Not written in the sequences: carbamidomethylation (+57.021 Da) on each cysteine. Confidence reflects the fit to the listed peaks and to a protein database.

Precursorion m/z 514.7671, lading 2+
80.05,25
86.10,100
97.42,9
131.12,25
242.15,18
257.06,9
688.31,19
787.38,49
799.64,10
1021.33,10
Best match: LQVDFNHR
Certainty: 0.90
Mods: none
Calculated mass: 1027.5199 Da
Bond coverage: 2 of 7
Source protein: Peptidyl-prolyl cis-trans isomerase (NVIE_012080, A0A060HPH9)
Protein's organism: Nitrososphaera viennensis
Observed mass: 1027.520 Da
Explained peaks: imm L/I = 86.10, b2 = 242.15, y5 = 688.31, y6 = 787.38

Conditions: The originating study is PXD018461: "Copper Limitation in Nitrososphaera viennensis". Source species: Nitrososphaera viennensis EN76. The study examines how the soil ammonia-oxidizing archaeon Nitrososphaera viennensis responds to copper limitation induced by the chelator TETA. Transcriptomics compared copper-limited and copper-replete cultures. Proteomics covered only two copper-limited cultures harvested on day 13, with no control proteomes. The digesting enzyme was trypsin. Tandem mass spectra were obtained on Q Exactive Plus. Fragments with a clear isotope pattern were recalculated as singly charged ions.